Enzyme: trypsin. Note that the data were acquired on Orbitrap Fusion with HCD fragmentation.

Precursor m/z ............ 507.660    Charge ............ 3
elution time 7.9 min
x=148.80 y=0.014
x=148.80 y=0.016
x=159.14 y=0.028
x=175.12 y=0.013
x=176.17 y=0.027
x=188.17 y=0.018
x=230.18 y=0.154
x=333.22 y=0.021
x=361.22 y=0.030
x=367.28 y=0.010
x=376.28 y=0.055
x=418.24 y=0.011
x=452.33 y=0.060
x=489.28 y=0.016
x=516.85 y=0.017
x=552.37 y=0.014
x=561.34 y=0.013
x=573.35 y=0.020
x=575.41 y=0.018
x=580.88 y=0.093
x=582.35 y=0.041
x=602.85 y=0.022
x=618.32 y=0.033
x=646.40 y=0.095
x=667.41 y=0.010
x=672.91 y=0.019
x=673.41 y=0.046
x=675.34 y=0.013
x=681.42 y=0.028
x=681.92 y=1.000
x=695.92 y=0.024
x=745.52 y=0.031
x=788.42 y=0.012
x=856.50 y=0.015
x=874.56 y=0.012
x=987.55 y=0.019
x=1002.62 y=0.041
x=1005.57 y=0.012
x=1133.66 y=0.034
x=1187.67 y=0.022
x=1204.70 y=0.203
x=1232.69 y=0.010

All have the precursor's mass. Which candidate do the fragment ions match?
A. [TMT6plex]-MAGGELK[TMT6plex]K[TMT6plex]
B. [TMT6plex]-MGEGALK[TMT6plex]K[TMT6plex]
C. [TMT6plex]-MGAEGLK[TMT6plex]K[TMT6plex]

Answer: C

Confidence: high
Matched peaks:
  376.28 y1
  367.28 y2^2
  452.33 y4^2
  516.85 y5^2
  552.37 y6^2
  580.88 y7^2
  361.22 b1
  418.24 b2
  489.28 b3
  618.32 b4
  675.34 b5
  788.42 b6
  573.35 b7^2
  333.22 a1